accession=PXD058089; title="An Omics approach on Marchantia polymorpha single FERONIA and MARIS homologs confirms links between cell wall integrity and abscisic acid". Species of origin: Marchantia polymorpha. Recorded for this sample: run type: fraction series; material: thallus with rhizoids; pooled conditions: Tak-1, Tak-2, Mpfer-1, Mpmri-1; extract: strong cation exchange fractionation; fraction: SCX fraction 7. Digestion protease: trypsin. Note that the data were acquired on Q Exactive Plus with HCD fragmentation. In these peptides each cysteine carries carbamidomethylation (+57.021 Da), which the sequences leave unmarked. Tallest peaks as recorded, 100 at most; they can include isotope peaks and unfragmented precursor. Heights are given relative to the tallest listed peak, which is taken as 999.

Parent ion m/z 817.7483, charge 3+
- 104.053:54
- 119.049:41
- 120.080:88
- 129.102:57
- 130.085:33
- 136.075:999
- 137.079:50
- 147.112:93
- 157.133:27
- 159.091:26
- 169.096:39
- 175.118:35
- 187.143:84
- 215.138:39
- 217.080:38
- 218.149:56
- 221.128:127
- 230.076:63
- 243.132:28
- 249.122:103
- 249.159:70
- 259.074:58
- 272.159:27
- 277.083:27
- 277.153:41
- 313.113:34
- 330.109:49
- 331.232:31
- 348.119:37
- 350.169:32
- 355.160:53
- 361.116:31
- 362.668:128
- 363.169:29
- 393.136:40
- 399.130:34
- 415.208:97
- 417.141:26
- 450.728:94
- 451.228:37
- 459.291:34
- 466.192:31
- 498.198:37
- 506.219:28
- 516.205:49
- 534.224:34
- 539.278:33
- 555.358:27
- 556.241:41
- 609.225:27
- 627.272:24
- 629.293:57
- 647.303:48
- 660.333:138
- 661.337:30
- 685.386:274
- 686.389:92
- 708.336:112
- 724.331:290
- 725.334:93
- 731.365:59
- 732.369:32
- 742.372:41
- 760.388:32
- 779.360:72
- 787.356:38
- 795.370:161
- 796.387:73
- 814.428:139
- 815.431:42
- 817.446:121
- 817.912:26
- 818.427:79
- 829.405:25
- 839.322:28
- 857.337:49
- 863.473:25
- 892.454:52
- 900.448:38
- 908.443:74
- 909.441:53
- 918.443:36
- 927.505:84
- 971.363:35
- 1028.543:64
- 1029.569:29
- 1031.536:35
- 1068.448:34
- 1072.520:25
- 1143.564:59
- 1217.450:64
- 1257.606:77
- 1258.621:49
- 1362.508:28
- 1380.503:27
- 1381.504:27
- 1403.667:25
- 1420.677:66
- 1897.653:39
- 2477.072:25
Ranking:
  EM[+15.9949]ASVLISALYNDTIEPEQLAK | 99%
Modifications: oxidation on M2
Elemental formula: C107H175N25O38S
Share of listed intensity explained: 52%
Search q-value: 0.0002
Protein match: MI domain-containing protein (AXG93_4343s1630, A0A176VVE9)
Protein positions: 175-196
Species: Marchantia polymorpha
Precursor neutral mass: 2450.223 Da
Residues the ladder does not order: E1-M2, S4-V5, S8-A9, P17-E18
Identified fragments: {"147.112": "y1", "218.149": "y2", "331.232": "y3", "459.291": "y4", "685.386": "y6", "814.428": "y7", "927.505": "y8", "1028.543": "y9", "1143.564": "y10", "1257.606": "y11", "1420.677": "y12", "277.083": "b2", "348.119": "b3", "534.224": "b5", "647.303": "b6", "760.388": "b7", "918.443": "b9", "1031.536": "b10", "129.102": "y1-18", "130.085": "y1-17", "1403.667": "y12-17", "259.074": "b2-18", "330.109": "b3-18", "417.141": "b4-18", "516.205": "b5-18", "629.293": "b6-18", "742.372": "b7-18", "829.405": "b8-18", "900.448": "b9-18", "187.143": "TI-28 internal", "215.138": "TI internal", "217.080": "DT internal", "230.076": "ND internal", "243.132": "IE internal", "249.159": "LY-28 internal", "272.159": "ISA internal", "277.153": "LY internal", "355.160": "PEQ internal", "393.136": "YND internal", "506.219": "LYND internal", "539.278": "PEQLA internal", "104.053": "imm. M", "136.075": "imm. Y", "137.079": "imm. Y isotope", "686.389": "y6 isotope", "815.431": "y7 isotope"}
Apparently also in the isolation window: TFTFDNMMNDYYIAPAFM[+15.9949]DK (3+), giving b2 249.122, b3 350.169, y4 556.241, y5 627.272, y6 724.331, y7 795.370, b10 1217.450